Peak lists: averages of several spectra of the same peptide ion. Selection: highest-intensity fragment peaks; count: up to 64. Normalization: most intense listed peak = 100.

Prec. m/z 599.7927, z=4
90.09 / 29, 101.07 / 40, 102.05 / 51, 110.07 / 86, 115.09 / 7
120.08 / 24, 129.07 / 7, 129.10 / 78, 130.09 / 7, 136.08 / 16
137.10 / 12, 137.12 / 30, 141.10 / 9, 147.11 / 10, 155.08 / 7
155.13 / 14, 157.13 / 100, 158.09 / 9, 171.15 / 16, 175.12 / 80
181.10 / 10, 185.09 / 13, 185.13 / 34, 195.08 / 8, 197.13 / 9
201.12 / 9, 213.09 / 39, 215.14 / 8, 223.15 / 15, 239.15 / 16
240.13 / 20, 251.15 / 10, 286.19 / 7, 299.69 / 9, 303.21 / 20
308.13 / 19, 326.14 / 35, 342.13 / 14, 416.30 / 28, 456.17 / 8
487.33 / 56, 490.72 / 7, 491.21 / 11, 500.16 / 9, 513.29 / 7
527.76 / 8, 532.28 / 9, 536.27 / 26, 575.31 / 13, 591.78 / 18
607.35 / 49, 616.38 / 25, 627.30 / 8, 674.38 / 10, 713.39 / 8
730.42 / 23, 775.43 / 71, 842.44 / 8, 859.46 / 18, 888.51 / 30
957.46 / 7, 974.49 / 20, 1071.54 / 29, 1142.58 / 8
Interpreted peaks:
- 101.07: immonium Q
- 102.05: immonium E
- 157.13: a2
- 158.09: y1-NH3
- 175.12: y1
- 185.13: b2
- 286.19: y2-NH3
- 299.69: y5-H2O²⁺
- 303.21: y2
- 342.13: internal PDE
- 416.30: y3
- 456.17: internal PDEN
- 487.33: y4
- 527.76: y9-NH3²⁺
- 536.27: y9²⁺
- 616.38: y5
- 713.39: y6-NH3
- 730.42: y6
- 842.44: y7-NH3
- 859.46: y7
- 957.46: y8-NH3
- 974.49: y8
- 1071.54: y9
- 1142.58: y10
Best hit: AIQK[+8.0142]ELGEM[+15.9949]DDAPDENEALKR - very strong, 99%
Mods: a heavy SILAC label on K4 and oxidation on M9
Formula: C92[13C]6H162N26[15N]2O39S
Monoisotopic mass: 2395.1417 Da
Share of listed intensity explained: 44%
Bonds covered: 11 of 20

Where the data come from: Sample source (organism): Escherichia coli. The data were collected using HCD fragmentation.